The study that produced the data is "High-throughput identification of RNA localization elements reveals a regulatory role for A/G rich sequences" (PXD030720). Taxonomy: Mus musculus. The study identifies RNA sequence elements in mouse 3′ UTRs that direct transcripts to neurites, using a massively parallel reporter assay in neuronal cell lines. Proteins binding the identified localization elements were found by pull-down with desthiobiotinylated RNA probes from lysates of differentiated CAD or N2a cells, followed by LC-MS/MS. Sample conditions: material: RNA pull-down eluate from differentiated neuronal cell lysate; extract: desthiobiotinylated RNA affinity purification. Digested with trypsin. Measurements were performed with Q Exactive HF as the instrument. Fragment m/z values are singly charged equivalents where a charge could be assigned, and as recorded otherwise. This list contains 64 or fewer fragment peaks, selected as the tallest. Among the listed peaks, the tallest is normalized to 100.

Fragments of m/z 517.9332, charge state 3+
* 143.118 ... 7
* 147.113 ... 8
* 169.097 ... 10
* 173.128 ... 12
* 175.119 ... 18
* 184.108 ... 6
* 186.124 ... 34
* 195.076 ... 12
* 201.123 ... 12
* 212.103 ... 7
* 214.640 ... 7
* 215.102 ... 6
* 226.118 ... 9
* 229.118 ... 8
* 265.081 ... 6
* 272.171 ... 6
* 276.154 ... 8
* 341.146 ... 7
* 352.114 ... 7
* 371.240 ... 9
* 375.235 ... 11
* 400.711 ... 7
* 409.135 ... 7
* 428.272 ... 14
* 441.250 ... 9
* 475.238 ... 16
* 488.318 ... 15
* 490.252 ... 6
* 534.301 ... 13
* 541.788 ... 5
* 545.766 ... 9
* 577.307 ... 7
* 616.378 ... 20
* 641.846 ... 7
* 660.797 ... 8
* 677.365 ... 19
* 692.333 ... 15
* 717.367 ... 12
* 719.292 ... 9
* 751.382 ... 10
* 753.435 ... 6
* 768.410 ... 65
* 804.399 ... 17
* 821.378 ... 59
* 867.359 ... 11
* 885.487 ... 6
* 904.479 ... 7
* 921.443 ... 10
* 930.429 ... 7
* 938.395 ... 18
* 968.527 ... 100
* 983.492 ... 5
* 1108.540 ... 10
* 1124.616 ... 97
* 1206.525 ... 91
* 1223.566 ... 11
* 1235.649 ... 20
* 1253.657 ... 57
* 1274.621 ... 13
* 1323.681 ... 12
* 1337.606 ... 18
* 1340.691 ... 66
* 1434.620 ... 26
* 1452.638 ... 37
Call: NPSEGVSLPAGDRPR
Chance of being right: 0.99
Lower-ranked matches: -
Calculated monoisotopic mass: 1550.7801 Da; Mass error: -1.5 ppm; Bond coverage: 10 of 14; Neutral mass: 1550.778 Da; Order not shown by the fragments: N1-P2, P9-D12
Peaks accounted for:
  968.53 y_9
  1124.62 y_11
  1340.69 y_13
  768.41 y_7
  1253.66 y_12
  1235.65 y_12-H2O
  175.12 y_1
  428.27 y_3
  534.30 y_10 2+
  201.12 int SL
  195.08 b_2-NH3
  173.13 int SL-CO
  169.10 int PA
  751.38 y_7-NH3
  441.25 y_8 2+
  226.12 int PAG
  212.10 b_2
  214.64 y_3 2+
  341.15 int PAGD
  184.11 a_2
  272.17 y_2